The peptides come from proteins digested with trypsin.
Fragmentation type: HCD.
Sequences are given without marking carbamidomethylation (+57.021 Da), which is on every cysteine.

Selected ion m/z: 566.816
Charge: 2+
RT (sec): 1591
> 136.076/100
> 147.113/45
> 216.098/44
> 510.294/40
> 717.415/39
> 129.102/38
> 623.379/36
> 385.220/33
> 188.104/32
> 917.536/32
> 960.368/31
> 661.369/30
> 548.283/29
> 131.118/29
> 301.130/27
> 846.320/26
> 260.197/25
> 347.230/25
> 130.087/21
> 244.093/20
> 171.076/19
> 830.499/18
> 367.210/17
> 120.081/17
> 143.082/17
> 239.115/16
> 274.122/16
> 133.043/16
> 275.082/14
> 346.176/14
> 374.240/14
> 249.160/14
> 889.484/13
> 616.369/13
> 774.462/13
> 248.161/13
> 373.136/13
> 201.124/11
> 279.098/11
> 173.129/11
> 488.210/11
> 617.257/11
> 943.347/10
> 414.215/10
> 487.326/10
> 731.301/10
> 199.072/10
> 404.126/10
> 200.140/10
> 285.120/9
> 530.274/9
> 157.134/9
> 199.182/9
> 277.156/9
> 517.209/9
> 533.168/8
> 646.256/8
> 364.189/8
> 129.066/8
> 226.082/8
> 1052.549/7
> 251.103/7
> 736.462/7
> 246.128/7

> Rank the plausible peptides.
{"NTSLTEINLK": "99%"}

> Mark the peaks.
147.113 [y1], 260.197 [y2], 374.240 [y3], 487.326 [y4], 616.369 [y5], 717.415 [y6], 830.499 [y7], 917.536 [y8], 216.098 [b2], 129.102 [y1-H2O], 130.087 [y1-NH3], 199.072 [b2-NH3], 285.120 [b3-H2O], 188.104 [a2]
Looks chimeric with: TDRDENDNIIYSLK [z=3] - 347.230 [y3], 488.210 [b4], 510.294 [y4], 617.257 [b5], 623.379 [y5], 731.301 [b6], 736.462 [y6], 846.320 [b7], 960.368 [b8]